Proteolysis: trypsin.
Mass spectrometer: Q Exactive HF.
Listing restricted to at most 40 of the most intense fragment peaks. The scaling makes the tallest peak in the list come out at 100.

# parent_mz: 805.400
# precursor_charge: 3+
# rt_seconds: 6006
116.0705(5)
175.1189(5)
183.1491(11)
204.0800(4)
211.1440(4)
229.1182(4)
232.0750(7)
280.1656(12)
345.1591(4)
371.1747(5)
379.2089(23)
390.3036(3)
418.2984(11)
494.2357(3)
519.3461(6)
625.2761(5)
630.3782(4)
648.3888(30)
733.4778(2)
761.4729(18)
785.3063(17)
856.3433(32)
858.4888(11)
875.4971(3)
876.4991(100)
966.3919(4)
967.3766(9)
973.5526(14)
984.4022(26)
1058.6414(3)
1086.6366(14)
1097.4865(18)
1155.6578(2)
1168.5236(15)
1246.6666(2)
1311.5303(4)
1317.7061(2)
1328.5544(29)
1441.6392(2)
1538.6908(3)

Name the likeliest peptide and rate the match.
(+304.21)-ITEIDPIC(+57.02)ALQAC(+57.02)MDGFR - 99%

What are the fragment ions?
876.4991 [b5] | 856.3433 [y7] | 648.3888 [b3] | 1328.5544 [y11] | 984.4022 [y8] | 379.2089 [y3] | 761.4729 [b4] | 1097.4865 [y9] | 785.3063 [y6] | 1168.5236 [y10] | 973.5526 [b6] | 1086.6366 [b7] | 418.2984 [b1] | 858.4888 [b5-H2O] | 183.1491 [internal PI-CO] | 967.3766 [y8-NH3] | 232.0750 [internal C(+57.02)A] | 519.3461 [b2] | 175.1189 [y1] | 625.2761 [y5] | 371.1747 [internal PIC(+57.02)] | 204.0800 [internal C(+57.02)A-CO] | 345.1591 [internal IC(+57.02)A] | 966.3919 [y8-H2O] | 211.1440 [internal PI] | 1311.5303 [y11-NH3] | 229.1182 [internal ID] | 630.3782 [b3-H2O] | 494.2357 [y4] | 1538.6908 [y13] | 1058.6414 [a7] | 390.3036 [a1] | 1246.6666 [b8] | 1441.6392 [y12] | 733.4778 [a4] | 1317.7061 [b9]

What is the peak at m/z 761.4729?
The annotation at m/z 761.4729 is b4, which stands for the first 4 residues (ITEI), charge 1+.

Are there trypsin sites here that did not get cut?
None present.

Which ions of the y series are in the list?
y1, y3, y4, y5, y6, y7, y8, y9, y10, y11, y12 and y13.

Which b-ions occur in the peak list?
b1, b2, b3, b4, b5, b6, b7, b8 and b9.